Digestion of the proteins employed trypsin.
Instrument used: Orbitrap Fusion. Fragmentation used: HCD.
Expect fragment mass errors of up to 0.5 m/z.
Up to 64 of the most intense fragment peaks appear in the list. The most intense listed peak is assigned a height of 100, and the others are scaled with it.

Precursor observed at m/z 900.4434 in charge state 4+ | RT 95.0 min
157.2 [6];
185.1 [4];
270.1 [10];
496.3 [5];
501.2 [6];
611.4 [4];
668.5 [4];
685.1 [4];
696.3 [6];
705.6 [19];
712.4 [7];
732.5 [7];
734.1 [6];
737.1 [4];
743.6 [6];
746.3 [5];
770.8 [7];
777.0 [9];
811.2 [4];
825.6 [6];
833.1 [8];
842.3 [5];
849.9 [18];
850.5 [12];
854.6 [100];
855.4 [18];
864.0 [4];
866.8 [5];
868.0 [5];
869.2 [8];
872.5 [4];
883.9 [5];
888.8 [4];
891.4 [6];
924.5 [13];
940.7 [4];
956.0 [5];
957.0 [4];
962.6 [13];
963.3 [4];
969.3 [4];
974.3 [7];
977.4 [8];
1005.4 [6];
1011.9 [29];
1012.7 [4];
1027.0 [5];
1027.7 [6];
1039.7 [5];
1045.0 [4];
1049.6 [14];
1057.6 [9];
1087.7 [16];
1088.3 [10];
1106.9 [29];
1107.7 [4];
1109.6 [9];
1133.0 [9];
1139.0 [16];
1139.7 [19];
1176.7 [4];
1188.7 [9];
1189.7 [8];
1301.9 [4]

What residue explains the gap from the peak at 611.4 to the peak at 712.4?
Observed difference: 101.0. Matching residue: threonine (T). Residue mass: 101.0.

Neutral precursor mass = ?
(m/z − 1.00728) × 4 = 3597.744 Da.

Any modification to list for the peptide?
No, nothing to report.

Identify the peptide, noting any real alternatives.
{"LAPGDLFDVFRDEATGETPEHITFEVTDAHLR": "99%"}

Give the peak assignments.
y4 = 496.3; y5 = 611.4; y6 = 712.4; y9 = 1087.7; y10 = 1188.7; y14^2 = 833.1; y18^2 = 1027.0; y25^3 = 962.6; y26^3 = 1011.9; y27^3 = 1049.6; y29^3 = 1106.9; y30^3 = 1139.0; b2 = 185.1; y2-H2O = 270.1; y30-H2O^3 = 1133.0; b7-H2O = 696.3; b10-H2O = 1057.6; y10 13C = 1189.7